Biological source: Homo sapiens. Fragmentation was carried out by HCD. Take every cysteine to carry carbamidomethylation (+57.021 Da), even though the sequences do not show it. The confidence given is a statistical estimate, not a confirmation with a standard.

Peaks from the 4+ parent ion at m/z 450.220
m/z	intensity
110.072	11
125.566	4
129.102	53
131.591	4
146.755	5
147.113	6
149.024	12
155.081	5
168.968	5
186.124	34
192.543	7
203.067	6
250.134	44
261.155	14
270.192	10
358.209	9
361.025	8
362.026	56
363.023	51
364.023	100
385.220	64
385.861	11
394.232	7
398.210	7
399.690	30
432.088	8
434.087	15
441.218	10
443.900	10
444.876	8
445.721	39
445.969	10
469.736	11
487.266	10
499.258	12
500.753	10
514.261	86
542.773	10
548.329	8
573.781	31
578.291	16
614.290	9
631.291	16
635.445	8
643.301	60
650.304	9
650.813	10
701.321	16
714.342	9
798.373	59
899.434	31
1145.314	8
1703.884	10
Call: RLDEEAGKTPSDTHNK (confidence 90%)
Formula: C73H120N24O29; Calculated mass: 1796.8653 Da; Matched intensity: 61%; Protein: Protein lin-37 homolog (LIN37, Q96GY3); Species: Homo sapiens; Neutral mass: 1796.851 Da; Order taken from the database: R1-L2, G7-K8
Matched peaks: [(110.072, "immonium H"), (129.102, "y1-18"), (147.113, "y1"), (186.124, "int GK"), (203.067, "int SD"), (250.134, "y4(2+)"), (261.155, "y2"), (270.192, "b2"), (358.209, "int AGKT"), (385.220, "b3"), (385.861, "y11(3+)"), (398.210, "y3"), (399.690, "y7(2+)"), (445.721, "p-18(4+)"), (445.969, "p-17(4+)"), (499.258, "y4"), (500.753, "b9(2+)"), (514.261, "b4"), (542.773, "y10(2+)"), (578.291, "y11(2+)"), (614.290, "y5"), (643.301, "b5"), (650.304, "b12(2+)"), (701.321, "y6"), (714.342, "b6"), (798.373, "y7"), (899.434, "y8")]